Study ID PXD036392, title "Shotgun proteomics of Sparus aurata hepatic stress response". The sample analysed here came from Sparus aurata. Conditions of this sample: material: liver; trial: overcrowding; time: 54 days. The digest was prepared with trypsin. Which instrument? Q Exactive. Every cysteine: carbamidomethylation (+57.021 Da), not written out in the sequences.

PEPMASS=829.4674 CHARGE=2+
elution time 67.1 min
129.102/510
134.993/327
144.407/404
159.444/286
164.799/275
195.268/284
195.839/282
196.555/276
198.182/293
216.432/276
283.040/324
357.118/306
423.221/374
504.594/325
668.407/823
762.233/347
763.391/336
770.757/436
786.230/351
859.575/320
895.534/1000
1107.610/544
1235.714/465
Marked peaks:
423.221: y3
763.391: y6
668.407: b6
895.534: b8
1107.610: b10
1235.714: b11
129.102: y1-H2O
Candidates:
#1 RIIAVDINPDKFEK (prob. 90%)
Modifications: none; Elemental formula: C75H124N20O22; Calculated monoisotopic mass: 1656.9199 Da; Error: +0.2 ppm; Intensity explained: 44%; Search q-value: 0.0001; Residues whose order the peaks leave open: R1-D6, I7-N8, P9-D10, F12-K14